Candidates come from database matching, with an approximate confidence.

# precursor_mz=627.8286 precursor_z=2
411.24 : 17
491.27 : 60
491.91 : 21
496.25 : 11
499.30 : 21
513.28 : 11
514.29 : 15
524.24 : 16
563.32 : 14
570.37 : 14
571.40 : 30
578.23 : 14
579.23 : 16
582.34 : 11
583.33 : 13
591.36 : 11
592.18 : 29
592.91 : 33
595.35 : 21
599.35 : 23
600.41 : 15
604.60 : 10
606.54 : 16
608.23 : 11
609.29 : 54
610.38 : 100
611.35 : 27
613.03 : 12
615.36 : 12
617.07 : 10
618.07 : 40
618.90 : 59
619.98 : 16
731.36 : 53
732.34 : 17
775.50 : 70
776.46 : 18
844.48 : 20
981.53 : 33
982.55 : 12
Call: LC[+57.0215]HIGEELGVK
Assignment confidence: highly likely, 90%
Alternative assignments: n/a
Mods: carbamidomethylation on C2; Theoretical neutral mass: 1253.6438 Da; Bond coverage: 4 of 10; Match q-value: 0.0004
Fragment ions: 491.27 -> y9 2+, 618.90 -> precursor-H2O 2+, 731.36 -> y7, 981.53 -> y9, 571.40 -> y10 2+, 844.48 -> y8, 411.24 -> b3, 732.34 -> y7 M+1, 524.24 -> b4, 563.32 -> b5-H2O, 982.55 -> y9 M+1, 496.25 -> a4

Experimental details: This one is from Chlamydomonas reinhardtii. Sample details: run type: fraction series; material: whole cells; fraction: 50. Enzyme used for proteolysis: trypsin. Note that fragmentation was by CID. Fragment masses are of low resolution, good to about 0.5 m/z.